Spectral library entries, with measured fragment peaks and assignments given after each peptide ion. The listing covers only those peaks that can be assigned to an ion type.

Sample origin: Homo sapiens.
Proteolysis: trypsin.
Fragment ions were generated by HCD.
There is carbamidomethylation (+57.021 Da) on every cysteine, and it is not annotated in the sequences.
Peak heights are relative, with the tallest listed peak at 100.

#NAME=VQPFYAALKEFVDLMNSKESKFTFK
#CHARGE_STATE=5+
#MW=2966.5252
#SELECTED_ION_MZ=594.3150
120.0814(31) [immonium F];
129.1028(69) [y1-H2O];
130.0868(7) [y1-NH3];
136.0761(17) [immonium Y];
147.1133(13) [y1];
200.1401(10) [a2];
211.1084(57) [b2-NH3];
217.1343(95) [PF-CO internal];
228.1350(100) [b2];
235.1084(9) [YA internal];
245.1293(61) [PF internal];
283.1449(14) [FY-CO internal];
294.1819(16) [y2];
306.1457(16) [YAA internal];
311.1395(8) [FY internal];
382.1769(7) [FYA internal];
395.2301(13) [y3];
408.1930(25) [PFY internal];
479.2303(18) [PFYA internal];
542.2991(17) [y4];
550.2678(32) [PFYAA internal];
599.8128(10) [y10-NH3^2];
608.3239(34) [y10^2];
663.3524(25) [PFYAAL internal];
673.8444(29) [y11^2];
693.3611(11) [y17^3];
730.3864(30) [y12^2];
754.7361(14) [y19^3];
757.4265(17) [y6];
778.4149(30) [y20^3];
787.9004(45) [y13^2];
832.7695(66) [y21^3];
837.4335(24) [y14^2];
881.7926(33) [y22^3];
886.4699(27) [y7];
910.9694(28) [y15^2];
966.4844(8) [y16-H2O^2];
975.4908(33) [y16^2];
1014.5654(8) [y8];
1039.5403(15) [y17^2];
1101.5979(9) [y9];
1215.6412(9) [y10]
//
Confidence: 99%